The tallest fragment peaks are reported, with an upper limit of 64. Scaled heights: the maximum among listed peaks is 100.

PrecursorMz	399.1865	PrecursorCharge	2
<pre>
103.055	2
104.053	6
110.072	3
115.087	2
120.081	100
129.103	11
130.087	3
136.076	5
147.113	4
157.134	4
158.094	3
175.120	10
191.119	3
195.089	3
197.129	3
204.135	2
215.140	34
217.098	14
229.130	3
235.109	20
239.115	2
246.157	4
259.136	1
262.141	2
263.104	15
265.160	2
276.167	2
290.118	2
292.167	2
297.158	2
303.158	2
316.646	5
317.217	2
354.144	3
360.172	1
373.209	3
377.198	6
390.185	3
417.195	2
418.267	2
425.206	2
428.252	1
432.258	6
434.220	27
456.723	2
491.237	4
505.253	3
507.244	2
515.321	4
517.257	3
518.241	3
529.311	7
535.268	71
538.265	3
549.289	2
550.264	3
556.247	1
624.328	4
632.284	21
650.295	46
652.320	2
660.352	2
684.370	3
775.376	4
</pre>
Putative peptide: FDTGMAR
Reliability: 99%
Mods: none | Molecular formula: C33H52N10O11S | Mass error: +5.9 ppm | Intensity explained: 66% | Bonds covered: 6 of 6 | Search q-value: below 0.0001 | Source protein: Alanine racemase (alr, Q72DH4) | Organism: Nitratidesulfovibrio vulgaris | Neutral mass: 796.358 Da | Order not shown by the fragments: none
Labelled peaks: 104.05 is M immonium, 120.08 is F immonium, 158.09 is y1-NH3, 175.12 is y1, 229.13 is y2-NH3, 235.11 is a2, 246.16 is y2, 263.10 is b2, 290.12 is internal-TGM, 316.65 is y6-H2O^2, 360.17 is y3-NH3, 377.20 is y3, 417.20 is y4-NH3, 434.22 is y4, 517.26 is y5-H2O, 518.24 is y5-NH3, 535.27 is y5, 632.28 is y6-H2O, 650.30 is y6
Looks chimeric with: AITHDMPGVTR, 3+, precursor 399.87. Ions: 276.17 is y2, 432.26 is y4, 529.31 is y5, 538.27 is b5, 660.35 is y6, 775.38 is y7

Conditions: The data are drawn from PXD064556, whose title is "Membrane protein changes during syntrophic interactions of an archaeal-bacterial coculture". Organisms in this study: Nitratidesulfovibrio vulgaris str. Hildenborough and Methanococcus maripaludis S2. The enzyme used for digestion was trypsin. These are HCD spectra acquired on Orbitrap Exploris 480.